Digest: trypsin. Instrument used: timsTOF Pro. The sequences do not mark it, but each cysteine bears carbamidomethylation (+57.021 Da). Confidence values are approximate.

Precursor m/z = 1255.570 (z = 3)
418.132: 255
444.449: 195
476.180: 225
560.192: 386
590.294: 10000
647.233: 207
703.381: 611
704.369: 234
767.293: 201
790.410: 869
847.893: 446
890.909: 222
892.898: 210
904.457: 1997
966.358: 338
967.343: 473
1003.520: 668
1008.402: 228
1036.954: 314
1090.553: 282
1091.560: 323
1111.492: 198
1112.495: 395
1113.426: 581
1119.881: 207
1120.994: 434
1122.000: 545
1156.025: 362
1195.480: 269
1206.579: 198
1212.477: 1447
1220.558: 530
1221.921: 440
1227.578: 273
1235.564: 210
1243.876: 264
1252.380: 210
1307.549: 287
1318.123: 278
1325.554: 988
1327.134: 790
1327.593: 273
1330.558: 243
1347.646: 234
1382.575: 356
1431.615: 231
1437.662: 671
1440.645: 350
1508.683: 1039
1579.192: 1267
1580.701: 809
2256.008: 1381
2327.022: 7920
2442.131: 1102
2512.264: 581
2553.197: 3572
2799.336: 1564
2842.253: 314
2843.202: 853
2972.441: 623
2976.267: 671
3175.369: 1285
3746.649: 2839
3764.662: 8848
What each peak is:
- 476.18: int. AM[+15.9949]QE
- 560.19: b(6)
- 590.29: y(6)
- 647.23: b(7)
- 703.38: y(7)
- 790.41: y(8)
- 890.91: y(17)++
- 904.46: y(9)
- 966.36: b(10)
- 1003.52: y(10)
- 1090.55: y(11)
- 1091.56: y(11) M+1
- 1113.43: b(11)
- 1212.48: b(12)
- 1220.56: y(23)++
- 1307.55: b(13)-H2O
- 1318.12: y(25)-NH3++
- 1325.55: b(13)
- 1347.65: y(13)
- 2256.01: y(21)
- 2327.02: y(22)
- 2553.20: y(24)
- 2799.34: y(26)
- 2843.20: b(27)-H2O
- 3175.37: b(30)
- 3764.66: p
Leading candidate: GSDNDASM[+15.9949]TAFVLIAM[+15.9949]QEASSVCEQSVNSLPGSMAK (high, 90%)
Modified residues: oxidation on M8 and oxidation on M16 | Formula: C153H250N42O60S4 | Calculated monoisotopic mass: 3763.6685 Da | Bonds covered: 16 of 35 | Observed mass: 3763.688 Da | Order taken from the database: G1-A6, M8-A10, M16-A19, S20-C23, E24-Q25, P31-K36